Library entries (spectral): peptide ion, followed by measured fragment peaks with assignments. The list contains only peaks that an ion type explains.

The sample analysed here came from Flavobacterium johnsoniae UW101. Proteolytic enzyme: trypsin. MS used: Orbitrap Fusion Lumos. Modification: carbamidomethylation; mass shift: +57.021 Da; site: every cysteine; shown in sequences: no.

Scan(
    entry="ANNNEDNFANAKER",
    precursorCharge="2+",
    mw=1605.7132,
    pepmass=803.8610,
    mz=np.array([175.118, 186.086, 229.092, 300.130, 304.161, 503.293, 617.336, 688.370, 702.809, 795.346, 835.443, 932.450, 933.455, 949.483, 1064.509, 1175.544, 1193.548, 1307.594]),
    intensity=np.array([28, 20, 18, 14, 29, 21, 28, 47, 16, 13, 47, 13, 14, 64, 100, 18, 35, 24]),
    assignment=["y1", "b2", "int NN", "b3", "y2", "y4", "y5", "y6", "y12-NH3(2+)", "precursor-NH3(2+)", "y7", "y8-NH3", "y8-NH3+i", "y8", "y9", "y10-H2O", "y10", "y11"]
)
Match confidence: very strong, 99%